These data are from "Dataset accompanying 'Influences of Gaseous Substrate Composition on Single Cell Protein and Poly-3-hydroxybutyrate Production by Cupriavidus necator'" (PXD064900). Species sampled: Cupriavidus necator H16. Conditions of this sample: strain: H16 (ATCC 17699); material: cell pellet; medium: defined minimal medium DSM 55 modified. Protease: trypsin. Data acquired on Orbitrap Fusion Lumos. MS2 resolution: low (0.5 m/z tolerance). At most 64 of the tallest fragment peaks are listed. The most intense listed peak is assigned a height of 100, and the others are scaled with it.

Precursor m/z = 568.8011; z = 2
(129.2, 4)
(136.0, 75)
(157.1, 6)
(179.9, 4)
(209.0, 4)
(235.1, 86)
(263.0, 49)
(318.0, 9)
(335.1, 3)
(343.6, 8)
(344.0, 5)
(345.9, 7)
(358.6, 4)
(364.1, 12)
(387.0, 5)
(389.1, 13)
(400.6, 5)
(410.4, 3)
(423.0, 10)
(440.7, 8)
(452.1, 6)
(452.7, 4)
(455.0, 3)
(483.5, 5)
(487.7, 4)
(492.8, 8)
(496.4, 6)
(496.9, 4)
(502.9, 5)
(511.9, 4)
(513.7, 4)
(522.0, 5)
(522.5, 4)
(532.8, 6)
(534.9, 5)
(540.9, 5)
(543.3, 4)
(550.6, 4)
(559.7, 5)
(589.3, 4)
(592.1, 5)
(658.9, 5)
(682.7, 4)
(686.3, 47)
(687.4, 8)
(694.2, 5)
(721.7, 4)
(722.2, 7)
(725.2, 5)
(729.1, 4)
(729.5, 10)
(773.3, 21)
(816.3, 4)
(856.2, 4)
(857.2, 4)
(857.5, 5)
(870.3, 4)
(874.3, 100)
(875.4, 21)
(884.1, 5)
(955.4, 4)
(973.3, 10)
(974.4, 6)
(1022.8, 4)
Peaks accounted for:
y3 +GNK: 318.0
y4 +A: 389.1
y6 +SI: 589.3
y7 +P: 686.3
y7^2: 343.6
y8 +S: 773.3
y9 +T: 874.3
b2 +YV: 263.0
b3 +T: 364.1
y10-H2O: 955.4
a2: 235.1
a4: 423.0
y10 or b10-NH3: 973.3
precursor-H2O^2: 559.7
y7+i: 687.4
y9+i: 875.4
Proposed peptide: YVTSPSIAGNK
How sure: 0.99
Precursor mass error: +0.3 ppm
Matched intensity: 57%
Bond coverage: 6 of 10
Protein's organism: Cupriavidus necator